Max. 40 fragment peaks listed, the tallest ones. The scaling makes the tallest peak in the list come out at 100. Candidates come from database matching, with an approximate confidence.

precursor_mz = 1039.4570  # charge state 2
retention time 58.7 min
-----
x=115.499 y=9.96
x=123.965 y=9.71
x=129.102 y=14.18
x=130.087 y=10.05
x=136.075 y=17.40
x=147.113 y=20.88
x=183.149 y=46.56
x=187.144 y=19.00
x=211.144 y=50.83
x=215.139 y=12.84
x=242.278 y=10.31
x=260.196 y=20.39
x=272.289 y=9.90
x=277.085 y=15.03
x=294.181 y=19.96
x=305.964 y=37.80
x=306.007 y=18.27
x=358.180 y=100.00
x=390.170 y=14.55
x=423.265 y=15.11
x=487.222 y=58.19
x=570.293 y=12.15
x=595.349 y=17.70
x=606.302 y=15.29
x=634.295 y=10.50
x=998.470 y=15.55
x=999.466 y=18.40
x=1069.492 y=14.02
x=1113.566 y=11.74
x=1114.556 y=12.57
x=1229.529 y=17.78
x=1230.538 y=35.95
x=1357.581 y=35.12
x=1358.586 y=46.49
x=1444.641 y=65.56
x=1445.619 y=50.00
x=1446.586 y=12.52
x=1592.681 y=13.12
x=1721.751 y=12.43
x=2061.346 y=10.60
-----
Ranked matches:
* PLM[+15.9949]EFSGAC[+57.0215]AGC[+57.0215]GETAYIK (0.99)
Modified residues: oxidation on M3, carbamidomethylation on C9 and carbamidomethylation on C12
Chemical formula: C88H136N22O30S3
Theoretical neutral mass: 2076.8955 Da
Share of listed intensity explained: 68%
Bonds covered: 12 of 18
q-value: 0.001
Taxon: Clostridioides difficile
Marked peaks:
-----
x=115.499 y=9.96 none
x=123.965 y=9.71 none
x=129.102 y=14.18 y_1-H2O+
x=130.087 y=10.05 y_1-NH3+
x=136.075 y=17.40 immonium Y
x=147.113 y=20.88 y_1+
x=183.149 y=46.56 a_2+
x=187.144 y=19.00 none
x=211.144 y=50.83 b_2+
x=215.139 y=12.84 none
x=242.278 y=10.31 none
x=260.196 y=20.39 y_2+
x=272.289 y=9.90 none
x=277.085 y=15.03 internal M[+15.9949]E
x=294.181 y=19.96 b_3-CH4SO+
x=305.964 y=37.80 none
x=306.007 y=18.27 none
x=358.180 y=100.00 b_3+
x=390.170 y=14.55 internal LM[+15.9949]E
x=423.265 y=15.11 y_3+
x=487.222 y=58.19 b_4+
x=570.293 y=12.15 b_5-CH4SO+
x=595.349 y=17.70 y_5+
x=606.302 y=15.29 none
x=634.295 y=10.50 b_5+
x=998.470 y=15.55 y_9+
x=999.466 y=18.40 y_9+ isotope
x=1069.492 y=14.02 y_10+
x=1113.566 y=11.74 none
x=1114.556 y=12.57 none
x=1229.529 y=17.78 y_11+
x=1230.538 y=35.95 none
x=1357.581 y=35.12 y_13+
x=1358.586 y=46.49 y_13+ isotope
x=1444.641 y=65.56 y_14+
x=1445.619 y=50.00 none
x=1446.586 y=12.52 none
x=1592.681 y=13.12 none
x=1721.751 y=12.43 none
x=2061.346 y=10.60 none
-----

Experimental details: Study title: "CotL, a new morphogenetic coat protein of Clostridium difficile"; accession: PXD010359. The sample was obtained from Clostridioides difficile 630. Sample details: strain: 630; material: spores; extract: total spore proteins, urea 8 M. Digestion of the proteins employed trypsin. Spectra were acquired by HCD fragmentation; the instrument was Q Exactive HF.